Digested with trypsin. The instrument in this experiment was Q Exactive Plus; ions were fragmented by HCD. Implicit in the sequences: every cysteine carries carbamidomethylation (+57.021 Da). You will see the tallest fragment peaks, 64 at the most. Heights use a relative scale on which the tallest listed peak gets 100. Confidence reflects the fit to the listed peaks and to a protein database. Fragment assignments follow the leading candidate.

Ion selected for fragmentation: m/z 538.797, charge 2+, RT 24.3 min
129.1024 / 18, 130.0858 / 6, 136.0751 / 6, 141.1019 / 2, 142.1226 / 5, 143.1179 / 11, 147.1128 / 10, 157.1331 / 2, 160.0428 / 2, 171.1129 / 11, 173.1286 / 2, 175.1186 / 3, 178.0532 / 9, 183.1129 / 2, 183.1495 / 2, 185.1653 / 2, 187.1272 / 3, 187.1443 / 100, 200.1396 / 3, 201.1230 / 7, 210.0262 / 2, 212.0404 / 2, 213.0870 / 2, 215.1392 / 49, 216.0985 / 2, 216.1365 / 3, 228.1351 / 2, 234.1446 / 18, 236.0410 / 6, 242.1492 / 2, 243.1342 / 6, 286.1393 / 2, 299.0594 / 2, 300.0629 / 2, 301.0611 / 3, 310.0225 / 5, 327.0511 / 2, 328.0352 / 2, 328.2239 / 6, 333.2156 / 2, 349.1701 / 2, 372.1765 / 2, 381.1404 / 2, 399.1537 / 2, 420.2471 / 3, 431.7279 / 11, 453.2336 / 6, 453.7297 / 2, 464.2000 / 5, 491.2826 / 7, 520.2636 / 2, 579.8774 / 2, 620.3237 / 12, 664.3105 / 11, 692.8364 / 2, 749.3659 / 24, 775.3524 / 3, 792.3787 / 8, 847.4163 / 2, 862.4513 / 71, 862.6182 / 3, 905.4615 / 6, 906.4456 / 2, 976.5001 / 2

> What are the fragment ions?
  147.1128 y1 +K
  234.1446 y2 +S
  333.2156 y3 +V
  420.2471 y4 +S
  491.2826 y5 +A
  620.3237 y6 +E
  749.3659 y7 +E
  862.4513 y8 +I
  431.7279 y8²⁺
  215.1392 b2 +TI
  328.2239 b3 +I
  129.1024 y1-H2O
  130.0858 y1-NH3
  216.1365 y2-H2O
  187.1443 a2
  243.1342 IE internal
  372.1765 IEE internal

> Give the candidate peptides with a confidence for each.
#1 TIIEEASVSK, firm, 99%

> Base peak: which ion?
m/z 187.1443 represents a2, namely the first 2 residues (TI), charge 1+, minus CO.

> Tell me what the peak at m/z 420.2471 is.
The peak at m/z 420.2471 is y4: the last 4 residues (SVSK), charge 1+.

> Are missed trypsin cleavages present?
None.